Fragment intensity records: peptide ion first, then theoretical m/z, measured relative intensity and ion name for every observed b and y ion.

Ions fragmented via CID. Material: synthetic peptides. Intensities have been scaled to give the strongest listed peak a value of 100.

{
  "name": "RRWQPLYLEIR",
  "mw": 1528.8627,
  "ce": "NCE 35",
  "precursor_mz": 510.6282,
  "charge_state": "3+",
  "mz": [157.1084, 175.1190, 288.2030, 313.2095, 314.1773, 362.7037, 417.2456, 419.2458, 452.2686, 499.2888, 500.7774, 530.3297, 557.3195, 621.8408, 678.3828, 687.3881, 693.3930, 903.5298],
  "intensity": [1, 8, 42, 2, 2, 1, 3, 5, 2, 4, 13, 7, 8, 100, 6, 2, 9, 4],
  "assignment": ["b2++", "y1", "y2", "b2", "b4++", "b5++", "y3", "b6++", "y7++", "b3", "b7++", "y4", "b8++", "b9++", "b10++", "y10++", "y5", "y7"]
}

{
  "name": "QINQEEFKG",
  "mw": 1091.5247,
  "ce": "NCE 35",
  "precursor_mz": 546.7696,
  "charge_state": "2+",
  "mz": [204.1343, 240.6263, 242.1499, 305.1476, 351.2027, 356.1928, 369.1768, 426.1983, 480.2453, 482.7404, 484.2514, 509.2536, 609.2878, 613.2940, 737.3464, 742.3366, 851.3893, 889.4050, 964.4734, 1017.5000],
  "intensity": [30, 5, 22, 12, 91, 26, 13, 100, 86, 39, 32, 87, 77, 23, 55, 31, 85, 25, 5, 2],
  "assignment": ["y2", "y4++", "b2", "y5++", "y3", "b3", "y6++", "y7++", "y4", "y8++", "b4", "b8++", "y5", "b5", "y6", "b6", "y7", "b7", "y8", "b8"]
}

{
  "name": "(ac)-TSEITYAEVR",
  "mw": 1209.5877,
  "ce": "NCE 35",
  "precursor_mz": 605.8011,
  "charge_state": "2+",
  "mz": [175.1190, 274.1874, 319.1689, 360.1401, 369.6927, 403.2299, 426.2347, 473.2242, 474.2671, 534.2720, 574.2719, 637.3304, 737.3352, 738.3781, 808.3723, 851.4622, 937.4149, 980.5048, 1036.4833, 1067.5367],
  "intensity": [7, 16, 2, 20, 2, 34, 9, 40, 41, 34, 100, 45, 19, 86, 29, 30, 20, 3, 18, 2],
  "assignment": ["y1", "y2", "y5++", "b3", "y6++", "y3", "y7++", "b4", "y4", "y9++", "b5", "y5", "b6", "y6", "b7", "y7", "b8", "y8", "b9", "y9"]
}

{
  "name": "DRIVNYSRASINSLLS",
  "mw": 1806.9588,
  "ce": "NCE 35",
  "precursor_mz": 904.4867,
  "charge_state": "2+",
  "mz": [484.2878, 502.7672, 598.3307, 638.3439, 646.3770, 695.3653, 712.3806, 733.4091, 738.8813, 761.3940, 768.9227, 795.4233, 804.4462, 846.9732, 848.4261, 851.9654, 1004.5272, 1047.5793, 1210.6426, 1324.6855, 1423.7540, 1536.8380],
  "intensity": [2, 1, 2, 1, 1, 3, 2, 1, 4, 2, 1, 13, 2, 100, 23, 24, 2, 2, 1, 2, 1, 3],
  "assignment": ["b4", "b8++", "b5", "b11++", "y6", "b12++", "y13++", "y7", "b13++", "b6", "y14++", "b14++", "y8", "y15++", "b7", "b15++", "b8", "y10", "y11", "y12", "y13", "y14"]
}

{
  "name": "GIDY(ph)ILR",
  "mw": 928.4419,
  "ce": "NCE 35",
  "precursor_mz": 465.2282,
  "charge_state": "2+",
  "mz": [171.1128, 175.1190, 286.1397, 288.2030, 380.1755, 401.2871, 436.7175, 529.1694, 642.2535, 644.3167, 755.3375, 759.3437],
  "intensity": [13, 8, 5, 11, 13, 6, 4, 5, 8, 14, 11, 100],
  "assignment": ["b2", "y1", "b3", "y2", "y5++", "y3", "y6++", "b4", "b5", "y4", "b6", "y5"]
}

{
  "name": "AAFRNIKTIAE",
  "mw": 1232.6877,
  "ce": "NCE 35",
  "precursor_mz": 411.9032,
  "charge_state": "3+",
  "mz": [143.0815, 148.0604, 219.0975, 281.1658, 337.7078, 401.2401, 433.2293, 446.2510, 451.7640, 472.7798, 508.3060, 543.8246, 546.3140, 560.2939, 561.3243, 581.8326, 673.3780, 674.4083],
  "intensity": [5, 23, 6, 2, 6, 2, 1, 2, 2, 7, 35, 100, 50, 15, 16, 9, 22, 9],
  "assignment": ["b2", "y1", "y2", "y5++", "y6++", "b7++", "y4", "b4", "b8++", "y8++", "b9++", "b10++", "y9++", "b5", "y5", "y10++", "b6", "y6"]
}

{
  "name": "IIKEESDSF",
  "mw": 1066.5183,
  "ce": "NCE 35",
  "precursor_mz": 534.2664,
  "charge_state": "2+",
  "mz": [166.0863, 227.1754, 253.1183, 350.6974, 355.2704, 368.1452, 451.7269, 455.1772, 484.3130, 584.2198, 613.3555, 700.3876, 713.2625, 815.4146, 841.3574, 902.4465, 954.4415],
  "intensity": [7, 21, 10, 1, 2, 1, 10, 7, 3, 2, 18, 5, 9, 13, 100, 19, 6],
  "assignment": ["y1", "b2", "y2", "b6++", "b3", "y3", "b8++", "y4", "b4", "y5", "b5", "b6", "y6", "b7", "y7", "b8", "y8"]
}

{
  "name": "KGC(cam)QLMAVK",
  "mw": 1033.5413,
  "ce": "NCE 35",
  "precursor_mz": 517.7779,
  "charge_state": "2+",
  "mz": [147.1128, 186.1237, 237.6101, 246.1812, 294.1521, 317.2183, 345.2044, 346.1544, 359.6724, 395.1909, 425.2197, 444.7251, 448.2588, 453.7304, 474.2129, 561.3429, 587.2970, 689.4014, 718.3375, 789.3746, 849.4321, 888.4430, 906.4536],
  "intensity": [5, 2, 3, 13, 1, 14, 2, 5, 5, 10, 5, 12, 13, 14, 12, 12, 9, 9, 24, 60, 15, 98, 100],
  "assignment": ["y1", "b2", "b4++", "y2", "b5++", "y3", "y6++", "b3", "b6++", "b7++", "y7++", "b8++", "y4", "y8++", "b4", "y5", "b5", "y6", "b6", "b7", "y7", "b8", "y8"]
}